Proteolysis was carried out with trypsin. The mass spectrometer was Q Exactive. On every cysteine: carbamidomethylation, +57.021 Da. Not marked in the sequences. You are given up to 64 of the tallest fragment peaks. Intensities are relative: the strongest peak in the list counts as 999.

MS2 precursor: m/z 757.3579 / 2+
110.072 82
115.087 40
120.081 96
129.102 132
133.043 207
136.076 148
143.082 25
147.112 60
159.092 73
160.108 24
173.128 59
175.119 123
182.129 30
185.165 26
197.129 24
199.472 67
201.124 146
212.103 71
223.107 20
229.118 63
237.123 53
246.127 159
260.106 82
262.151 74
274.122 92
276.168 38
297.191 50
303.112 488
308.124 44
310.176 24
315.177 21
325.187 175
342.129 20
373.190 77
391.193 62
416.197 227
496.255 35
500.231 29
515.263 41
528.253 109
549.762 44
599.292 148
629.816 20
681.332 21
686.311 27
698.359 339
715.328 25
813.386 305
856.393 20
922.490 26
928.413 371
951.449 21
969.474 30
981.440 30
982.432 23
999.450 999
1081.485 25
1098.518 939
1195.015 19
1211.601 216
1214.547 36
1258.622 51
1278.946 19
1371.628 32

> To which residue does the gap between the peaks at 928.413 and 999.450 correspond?
They sit 71.037 apart, and that matches alanine (A) (residue mass 71.037).

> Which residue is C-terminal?
R, arginine.

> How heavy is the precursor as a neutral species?
It is 1512.701 Da, since (m/z − 1.00728) × 2 gives that value.

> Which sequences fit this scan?
(carb)-VCIVADDVAHESR - 90%

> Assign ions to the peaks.
110.072: H immonium, 115.087: a1, 133.043: C(cam) immonium, 143.082: b1, 175.119: y1, 246.127: internal CI-CO, 262.151: y2, 274.122: internal CI, 303.112: b2, 373.190: internal CIV, 391.193: y3, 416.197: b3, 500.231: y9 2+, 515.263: b4, 528.253: y4, 549.762: y10 2+, 599.292: y5, 681.332: y6-NH3, 698.359: y6, 813.386: y7, 928.413: y8, 981.440: y9-H2O, 982.432: y9-NH3, 999.450: y9, 1081.485: y10-NH3, 1098.518: y10, 1211.601: y11, 1371.628: y12